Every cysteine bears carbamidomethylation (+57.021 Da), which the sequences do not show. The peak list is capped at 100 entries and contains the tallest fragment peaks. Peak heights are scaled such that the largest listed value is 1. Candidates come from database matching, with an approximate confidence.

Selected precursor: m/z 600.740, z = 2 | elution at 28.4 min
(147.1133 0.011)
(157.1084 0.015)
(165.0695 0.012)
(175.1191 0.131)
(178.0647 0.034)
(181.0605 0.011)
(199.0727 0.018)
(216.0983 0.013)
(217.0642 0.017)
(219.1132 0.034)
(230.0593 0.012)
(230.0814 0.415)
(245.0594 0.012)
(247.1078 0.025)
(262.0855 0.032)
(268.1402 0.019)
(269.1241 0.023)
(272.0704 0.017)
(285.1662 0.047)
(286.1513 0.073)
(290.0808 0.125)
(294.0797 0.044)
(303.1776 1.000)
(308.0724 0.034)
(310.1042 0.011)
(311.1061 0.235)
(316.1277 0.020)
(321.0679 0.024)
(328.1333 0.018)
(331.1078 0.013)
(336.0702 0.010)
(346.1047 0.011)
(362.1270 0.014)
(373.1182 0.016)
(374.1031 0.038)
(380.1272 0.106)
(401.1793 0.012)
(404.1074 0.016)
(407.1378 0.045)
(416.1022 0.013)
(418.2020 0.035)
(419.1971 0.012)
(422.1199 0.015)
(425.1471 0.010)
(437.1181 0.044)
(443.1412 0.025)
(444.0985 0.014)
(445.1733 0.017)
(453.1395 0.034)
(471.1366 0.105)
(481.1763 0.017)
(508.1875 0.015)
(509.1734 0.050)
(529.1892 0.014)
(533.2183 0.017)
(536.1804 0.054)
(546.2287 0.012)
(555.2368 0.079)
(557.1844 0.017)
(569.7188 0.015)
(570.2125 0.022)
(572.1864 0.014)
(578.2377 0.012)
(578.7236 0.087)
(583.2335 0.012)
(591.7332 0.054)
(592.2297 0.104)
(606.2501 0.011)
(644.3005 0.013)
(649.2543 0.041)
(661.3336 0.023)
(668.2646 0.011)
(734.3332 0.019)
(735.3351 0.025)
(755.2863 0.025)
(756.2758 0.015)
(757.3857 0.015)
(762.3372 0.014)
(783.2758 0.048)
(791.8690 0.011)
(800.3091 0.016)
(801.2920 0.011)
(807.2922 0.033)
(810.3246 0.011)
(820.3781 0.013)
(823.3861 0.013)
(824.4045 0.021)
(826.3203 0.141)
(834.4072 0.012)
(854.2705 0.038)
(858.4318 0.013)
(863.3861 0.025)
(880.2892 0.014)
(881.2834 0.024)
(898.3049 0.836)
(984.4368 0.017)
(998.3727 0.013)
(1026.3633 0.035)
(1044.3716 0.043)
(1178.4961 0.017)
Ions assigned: none made
Call: no peptide assigned

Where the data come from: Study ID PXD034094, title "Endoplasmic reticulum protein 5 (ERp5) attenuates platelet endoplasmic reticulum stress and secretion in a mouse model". Sample origin: Mus musculus. The study asks how loss of the intracellular protein disulphide isomerase ERp5 (Pdia6) affects platelet ER stress and secretion, using mice with a platelet-specific ERp5 knockout (Pf4Cre+/ERp5fl/fl) and wild-type controls. Platelet lysates and thrombin-activated releasates were profiled by label-free proteomics. Experimental condition: genotype: wild type; material: platelet releasate; treatment: thrombin 0.5 U/ml; time: 5 min; sex: male. For digestion, trypsin was used. Instrument = Q Exactive HF; fragmentation = HCD.